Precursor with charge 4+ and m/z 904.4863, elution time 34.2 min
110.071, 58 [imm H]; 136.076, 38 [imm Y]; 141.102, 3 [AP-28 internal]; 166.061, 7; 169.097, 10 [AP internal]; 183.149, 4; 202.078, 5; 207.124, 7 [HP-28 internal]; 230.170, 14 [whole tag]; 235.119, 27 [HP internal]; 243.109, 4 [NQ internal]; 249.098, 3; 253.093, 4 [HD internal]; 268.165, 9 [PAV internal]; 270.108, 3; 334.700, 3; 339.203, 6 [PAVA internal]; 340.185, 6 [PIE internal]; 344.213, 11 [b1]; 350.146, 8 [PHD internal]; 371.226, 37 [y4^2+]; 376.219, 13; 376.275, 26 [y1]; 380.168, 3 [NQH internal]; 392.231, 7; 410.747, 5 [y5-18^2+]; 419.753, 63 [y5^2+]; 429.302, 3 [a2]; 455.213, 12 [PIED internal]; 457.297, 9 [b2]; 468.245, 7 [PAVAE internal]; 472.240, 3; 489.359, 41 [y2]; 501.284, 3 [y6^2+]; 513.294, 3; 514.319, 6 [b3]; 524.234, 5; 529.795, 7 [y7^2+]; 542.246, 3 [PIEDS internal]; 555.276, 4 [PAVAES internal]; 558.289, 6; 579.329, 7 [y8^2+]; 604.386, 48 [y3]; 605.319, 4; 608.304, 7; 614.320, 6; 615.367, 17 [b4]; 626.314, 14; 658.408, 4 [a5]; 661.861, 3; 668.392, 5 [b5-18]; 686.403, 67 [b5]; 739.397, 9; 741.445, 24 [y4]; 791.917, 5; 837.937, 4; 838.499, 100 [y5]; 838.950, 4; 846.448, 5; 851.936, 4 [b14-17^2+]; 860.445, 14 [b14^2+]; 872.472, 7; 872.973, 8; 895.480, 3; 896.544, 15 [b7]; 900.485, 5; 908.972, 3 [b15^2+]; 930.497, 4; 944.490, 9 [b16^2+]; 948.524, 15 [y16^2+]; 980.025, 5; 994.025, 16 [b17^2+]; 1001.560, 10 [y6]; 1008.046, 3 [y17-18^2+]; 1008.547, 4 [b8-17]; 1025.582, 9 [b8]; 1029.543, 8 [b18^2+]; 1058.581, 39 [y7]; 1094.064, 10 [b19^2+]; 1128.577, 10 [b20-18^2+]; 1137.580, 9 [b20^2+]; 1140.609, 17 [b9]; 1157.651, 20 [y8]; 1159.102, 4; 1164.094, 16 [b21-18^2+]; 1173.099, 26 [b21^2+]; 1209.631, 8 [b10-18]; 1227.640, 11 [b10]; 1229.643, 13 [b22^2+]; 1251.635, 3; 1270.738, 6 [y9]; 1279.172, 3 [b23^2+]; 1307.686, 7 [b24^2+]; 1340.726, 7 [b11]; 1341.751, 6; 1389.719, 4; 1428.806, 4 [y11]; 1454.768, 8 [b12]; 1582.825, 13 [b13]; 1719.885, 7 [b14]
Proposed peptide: (+229.16)-NLGTAPIEDSINQHPAVAESAIVGYPHDIK(+229.16), high
Mods: a TMT 6/10/11-plex tag on the N-terminus and a TMT 6/10/11-plex tag on K30 | Chemical formula: C155[13C]8H258N40[15N]2O50 | Theoretical neutral mass: 3613.9146 Da | Intensity explained: 86% | Bond coverage: 28 of 29 | Source protein: Acetate--CoA ligase (acs, A0AAD0YT04) | Measured neutral mass: 3613.916 Da

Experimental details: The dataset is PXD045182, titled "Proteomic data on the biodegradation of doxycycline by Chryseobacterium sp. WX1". Source species: Chryseobacterium sp. P567. Experimental condition: strain: WX1; material: cells; time: 24 h; medium: doxycycline degradation medium. The sample was digested using trypsin. Data were collected with HCD fragmentation on Orbitrap Exploris 480.